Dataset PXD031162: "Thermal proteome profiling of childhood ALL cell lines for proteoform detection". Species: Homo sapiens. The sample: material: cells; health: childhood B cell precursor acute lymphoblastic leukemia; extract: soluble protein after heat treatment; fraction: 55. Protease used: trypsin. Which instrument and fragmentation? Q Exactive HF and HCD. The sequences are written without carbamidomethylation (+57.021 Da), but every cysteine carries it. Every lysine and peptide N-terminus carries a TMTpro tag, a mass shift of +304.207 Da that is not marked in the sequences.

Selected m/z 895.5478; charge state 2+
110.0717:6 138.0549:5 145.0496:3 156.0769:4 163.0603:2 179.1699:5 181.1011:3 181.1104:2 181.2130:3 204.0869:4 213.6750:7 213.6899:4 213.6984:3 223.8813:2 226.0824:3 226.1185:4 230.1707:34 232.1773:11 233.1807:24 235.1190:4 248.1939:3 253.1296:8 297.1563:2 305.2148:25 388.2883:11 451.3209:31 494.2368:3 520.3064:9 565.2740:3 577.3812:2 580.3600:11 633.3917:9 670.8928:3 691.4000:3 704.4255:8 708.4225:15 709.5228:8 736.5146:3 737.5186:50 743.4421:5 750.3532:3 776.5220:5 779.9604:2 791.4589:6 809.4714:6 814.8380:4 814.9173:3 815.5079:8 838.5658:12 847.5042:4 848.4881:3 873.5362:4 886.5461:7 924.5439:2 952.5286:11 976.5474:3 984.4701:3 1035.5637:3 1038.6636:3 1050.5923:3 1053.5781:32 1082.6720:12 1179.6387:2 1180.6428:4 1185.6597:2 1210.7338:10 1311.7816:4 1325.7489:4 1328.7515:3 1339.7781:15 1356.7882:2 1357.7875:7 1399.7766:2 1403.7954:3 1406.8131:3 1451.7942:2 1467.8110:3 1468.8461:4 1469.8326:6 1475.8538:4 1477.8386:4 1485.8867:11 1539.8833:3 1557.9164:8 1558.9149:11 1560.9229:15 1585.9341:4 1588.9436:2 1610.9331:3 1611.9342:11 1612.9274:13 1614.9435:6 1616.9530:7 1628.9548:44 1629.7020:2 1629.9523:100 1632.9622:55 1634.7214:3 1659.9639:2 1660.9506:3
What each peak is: y1+ +K at 451.3209, y2+ +E at 580.3600, y3+ +Q at 708.4225, y4+ +T at 809.4714, y5+ +E[Methyl] at 952.5286, y6+ +T at 1053.5781, b1+ +K at 737.5186, b2+ +T at 838.5658, b4+ +E[Methyl]T at 1082.6720, b5+ +Q at 1210.7338, b6+ +E at 1339.7781, y3-NH3+ at 691.4000, y4-H2O+ at 791.4589, y6-H2O+ at 1035.5637, a1+ at 709.5228, a6+ at 1311.7816, precursor-H2O++ at 886.5461, intact tag at 305.2148
Leading candidate: KTE[Methyl]TQEK (good, 90%)
Modifications: methylation on E3
Elemental formula: C60[13C]21H139N13[15N]6O24
Theoretical neutral mass: 1789.0767 Da
Intensity explained: 30%
Residues the ladder does not order: none